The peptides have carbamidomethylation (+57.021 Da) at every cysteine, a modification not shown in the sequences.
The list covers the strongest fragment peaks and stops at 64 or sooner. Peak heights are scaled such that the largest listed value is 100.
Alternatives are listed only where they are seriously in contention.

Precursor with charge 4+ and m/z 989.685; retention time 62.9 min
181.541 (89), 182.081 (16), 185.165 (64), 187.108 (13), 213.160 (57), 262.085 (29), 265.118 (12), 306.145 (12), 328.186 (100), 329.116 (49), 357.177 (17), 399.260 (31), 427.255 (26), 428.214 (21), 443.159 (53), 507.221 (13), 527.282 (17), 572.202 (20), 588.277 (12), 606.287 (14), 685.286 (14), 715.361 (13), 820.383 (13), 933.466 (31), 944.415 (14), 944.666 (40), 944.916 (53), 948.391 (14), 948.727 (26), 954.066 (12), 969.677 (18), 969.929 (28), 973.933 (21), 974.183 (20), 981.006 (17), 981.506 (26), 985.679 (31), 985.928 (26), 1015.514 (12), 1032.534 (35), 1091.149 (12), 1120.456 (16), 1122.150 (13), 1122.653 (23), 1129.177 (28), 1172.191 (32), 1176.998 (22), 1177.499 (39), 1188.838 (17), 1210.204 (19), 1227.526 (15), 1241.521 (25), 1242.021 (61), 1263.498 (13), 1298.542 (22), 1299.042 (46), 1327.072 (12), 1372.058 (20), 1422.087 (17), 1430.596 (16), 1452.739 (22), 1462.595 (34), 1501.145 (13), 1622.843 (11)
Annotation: 328.186 is b3+; 185.165 is a2+; 213.160 is b2+; 443.159 is y3+; 329.116 is y2+; 1032.534 is b10+; 1462.595 is y23++; 933.466 is b9+; 399.260 is a4+; 427.255 is b4+; 572.202 is y4+; 357.177 is internal LEN; 182.081 is y1+; 1430.596 is y23-CH4SO++; 685.286 is y5+; 715.361 is b7+; 265.118 is y2-CH4SO+; 1091.149 is b28+++; 306.145 is internal SFA; 1015.514 is b10-NH3+
Potential peptides:
  VLDVSNSFAVPFDEDDKDDSVWFLDHDYLENM[Oxidation]Y, 0.90
Molecular formula: C178H247N39O62S | Matched intensity: 37% | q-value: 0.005 | Source protein: 26S proteasome non-ATPase regulatory subunit 7 (PSMD7, P51665) | Protein positions: 47-79 | Organism: Homo sapiens | Precursor neutral mass: 3954.711 Da | Termini: one end was not made by the enzyme | Stretches of unproven order: V1-L2, S5-S7, F8-A9, P11-Y28

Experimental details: The analysed material came from Homo sapiens. Conditions of this sample: treatment: in situ SDA crosslinking with UV; fraction: SEC fraction 5. Proteolysis: trypsin. The spectra were recorded on Orbitrap Eclipse.